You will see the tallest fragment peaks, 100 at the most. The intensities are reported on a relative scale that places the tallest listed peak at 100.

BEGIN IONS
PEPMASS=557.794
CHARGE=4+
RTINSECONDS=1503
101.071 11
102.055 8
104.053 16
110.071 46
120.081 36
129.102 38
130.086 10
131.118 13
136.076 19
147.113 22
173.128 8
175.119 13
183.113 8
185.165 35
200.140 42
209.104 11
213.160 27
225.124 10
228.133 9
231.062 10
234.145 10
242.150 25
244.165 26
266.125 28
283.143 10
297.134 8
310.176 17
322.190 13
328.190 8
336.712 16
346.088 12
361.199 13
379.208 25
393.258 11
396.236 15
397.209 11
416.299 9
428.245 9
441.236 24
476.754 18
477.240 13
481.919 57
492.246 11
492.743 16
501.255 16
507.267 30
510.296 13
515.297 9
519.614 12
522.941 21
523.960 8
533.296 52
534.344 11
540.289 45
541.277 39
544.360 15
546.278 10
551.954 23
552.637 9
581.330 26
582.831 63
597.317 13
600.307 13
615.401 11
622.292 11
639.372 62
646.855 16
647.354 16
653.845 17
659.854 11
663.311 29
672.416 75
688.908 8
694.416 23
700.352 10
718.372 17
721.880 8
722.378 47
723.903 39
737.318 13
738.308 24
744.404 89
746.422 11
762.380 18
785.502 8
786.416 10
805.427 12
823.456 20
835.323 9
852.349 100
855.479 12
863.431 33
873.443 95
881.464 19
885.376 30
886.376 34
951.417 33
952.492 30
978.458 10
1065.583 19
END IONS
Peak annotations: 147.11 y1 +K, 310.18 y2 +Y, 647.35 y5 +SHL, 744.40 y6 +P, 881.46 y7 +H, 441.24 y7²⁺, 952.49 y8 +A, 476.75 y8²⁺, 1065.58 y9 +I, 533.30 y9²⁺, 582.83 y10²⁺ +V, 639.37 y11²⁺ +L, 688.91 y12²⁺ +V, 746.42 y13²⁺ +D, 266.13 b2 +HQ, 379.21 b3 +L, 507.27 b4 +Q, 622.29 b5 +D, 737.32 b6 +D, 852.35 b7 +D, 951.42 b8 +V, 129.10 y1-H2O, 130.09 y1-NH3, 361.20 b3-H2O, 835.32 b7-NH3, 322.19 internal IAH, 328.19 internal DVL, 346.09 internal DDD, 101.07 Q immonium, 110.07 H immonium, 136.08 Y immonium
What it could be:
- HQLQDDDVLVIAHPSHLYK (prob. 99%)
Calculated monoisotopic mass: 2227.1386 Da | Intensity explained: 39% | Protein: Conserved protein, with weak BamHI domain (Celly_2096, F0REE2) | Residues: 1389-1407 | Measured neutral mass: 2227.147 Da | Order taken from the database: H1-Q2, S15-L17
Likely co-fragmented peptide: NLHEEDFLGAQLKR, 3+, precursor 557.30. Ions: 175.12 y1, 228.13 b2, 416.30 y3, 544.36 y4, 672.42 y6, 738.31 b6, 785.50 y7, 885.38 b7

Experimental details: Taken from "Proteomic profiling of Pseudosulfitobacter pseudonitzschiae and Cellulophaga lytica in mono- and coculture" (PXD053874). The study's record names Cellulophaga lytica and Pseudosulfitobacter pseudonitzschiae. The sample: material: cells from agar colonies; medium: RMAR agar (1.2% agar). Proteolysis was carried out with trypsin. Acquisition details: instrument Orbitrap Exploris 480, fragmentation HCD.